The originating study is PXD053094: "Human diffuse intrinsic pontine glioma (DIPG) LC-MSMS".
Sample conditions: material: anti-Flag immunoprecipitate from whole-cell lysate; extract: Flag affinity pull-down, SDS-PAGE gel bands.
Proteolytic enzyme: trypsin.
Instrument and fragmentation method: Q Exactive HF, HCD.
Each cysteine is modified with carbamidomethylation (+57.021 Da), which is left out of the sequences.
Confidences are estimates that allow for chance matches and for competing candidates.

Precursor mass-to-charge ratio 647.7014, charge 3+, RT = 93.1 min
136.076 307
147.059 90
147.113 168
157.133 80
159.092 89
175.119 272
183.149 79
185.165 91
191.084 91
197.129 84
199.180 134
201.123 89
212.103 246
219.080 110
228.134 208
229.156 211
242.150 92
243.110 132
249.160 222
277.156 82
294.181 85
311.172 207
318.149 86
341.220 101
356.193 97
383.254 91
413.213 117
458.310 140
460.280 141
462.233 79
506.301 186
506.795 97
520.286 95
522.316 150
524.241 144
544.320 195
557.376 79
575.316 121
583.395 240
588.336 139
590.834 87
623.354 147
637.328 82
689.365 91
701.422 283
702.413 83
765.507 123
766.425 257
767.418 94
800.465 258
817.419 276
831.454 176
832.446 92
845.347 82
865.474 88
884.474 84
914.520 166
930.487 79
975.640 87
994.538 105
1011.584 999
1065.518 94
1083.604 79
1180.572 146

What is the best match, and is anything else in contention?
LYQGINQLPNVIQALEK
ID confidence: 99%

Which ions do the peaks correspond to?
136.08: Imm-Y; 147.11: y1+; 249.16: a2+; 277.16: b2+; 311.17: int PNV; 341.22: int VIQ; 356.19: int INQ; 413.21: int QGIN; 460.28: y4+; 462.23: b4+; 506.30: y9++; 575.32: b5+; 588.34: y5+; 623.35: int PNVIQA; 689.37: b6+; 701.42: y6+; 817.42: b7+; 914.52: y8+; 930.49: b8+; 994.54: y9-NH3+; 1011.58: y9+